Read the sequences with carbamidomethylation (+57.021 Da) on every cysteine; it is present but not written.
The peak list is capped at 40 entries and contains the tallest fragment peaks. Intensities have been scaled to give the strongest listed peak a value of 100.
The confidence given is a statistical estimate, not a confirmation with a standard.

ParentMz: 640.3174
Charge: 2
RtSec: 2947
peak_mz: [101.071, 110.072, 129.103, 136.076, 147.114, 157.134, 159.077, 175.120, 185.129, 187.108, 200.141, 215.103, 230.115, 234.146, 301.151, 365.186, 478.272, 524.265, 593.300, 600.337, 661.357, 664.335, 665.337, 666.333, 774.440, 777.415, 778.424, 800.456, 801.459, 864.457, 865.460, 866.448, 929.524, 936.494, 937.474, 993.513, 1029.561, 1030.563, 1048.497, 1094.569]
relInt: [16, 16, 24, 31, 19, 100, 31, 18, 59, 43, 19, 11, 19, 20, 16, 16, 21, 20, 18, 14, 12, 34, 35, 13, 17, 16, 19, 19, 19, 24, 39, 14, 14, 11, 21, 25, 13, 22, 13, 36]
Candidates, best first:
1) DVQM[Dioxidation]LQDAISK | 0.90
Modifications: dioxidation on M4 | Elemental formula: C52H90N14O21S | Calculated monoisotopic mass: 1278.6126 Da | Share of listed intensity explained: 23% | Species: Homo sapiens | Observed mass: 1278.620 Da | Order not fixed by the main ion series: D1-V2, Q6-I9
Peak labels:
101.071	immonium Q
129.103	y1-H2O
147.114	y1
187.108	a2
215.103	b2
234.146	y2
524.265	y9-H2O 2+
661.357	y6
774.440	y7
937.474	y8
1048.497	y9-NH3

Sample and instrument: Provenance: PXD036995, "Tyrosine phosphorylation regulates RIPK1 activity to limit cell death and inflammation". Organism: Homo sapiens. Conditions of this sample: strain: HEK293T; material: cells; genotype: overexpression of Flag-tagged human RIPK1; treatment: anti-Flag pull-down of Flag-RIPK1; extract: anti-Flag immunoprecipitate, in-gel tryptic digest. Enzyme used for proteolysis: trypsin. Fragmentation: HCD; instrument: Orbitrap Fusion.